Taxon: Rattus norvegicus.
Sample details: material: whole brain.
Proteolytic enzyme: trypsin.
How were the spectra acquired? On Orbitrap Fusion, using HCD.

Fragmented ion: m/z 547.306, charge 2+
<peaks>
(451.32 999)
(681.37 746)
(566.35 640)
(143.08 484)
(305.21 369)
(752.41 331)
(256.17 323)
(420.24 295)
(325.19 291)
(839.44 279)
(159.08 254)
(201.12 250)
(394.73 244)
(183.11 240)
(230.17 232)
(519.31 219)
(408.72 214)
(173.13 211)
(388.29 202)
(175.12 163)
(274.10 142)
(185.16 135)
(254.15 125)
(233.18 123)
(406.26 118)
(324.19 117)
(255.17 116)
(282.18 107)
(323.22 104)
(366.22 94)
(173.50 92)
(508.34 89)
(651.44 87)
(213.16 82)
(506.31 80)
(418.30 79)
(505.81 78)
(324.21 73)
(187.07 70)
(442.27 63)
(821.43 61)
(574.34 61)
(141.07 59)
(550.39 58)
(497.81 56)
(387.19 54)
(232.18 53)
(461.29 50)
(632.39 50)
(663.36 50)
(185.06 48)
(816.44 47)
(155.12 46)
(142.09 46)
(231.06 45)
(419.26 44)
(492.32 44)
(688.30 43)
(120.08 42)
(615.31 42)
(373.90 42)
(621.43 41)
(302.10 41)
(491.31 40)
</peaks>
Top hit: [+42.0106]-VLSADDK[+304.2071] 99%
Mods: acetylation on the N-terminus and a TMTpro tag on K7; Calculated mass: 1092.5987 Da; Explained intensity: 39%; Measured neutral mass: 1092.597 Da; Order not shown by the fragments: none
Marked peaks: 142.09 b1, 255.17 b2, 274.10 SAD internal, 302.10 ADD internal, 305.21 cleaved tag, 324.19 b3-H2O, 387.19 LSAD internal, 451.32 y1, 566.35 y2, 663.36 y3-H2O, 681.37 y3, 752.41 y4, 821.43 y5-H2O, 839.44 y5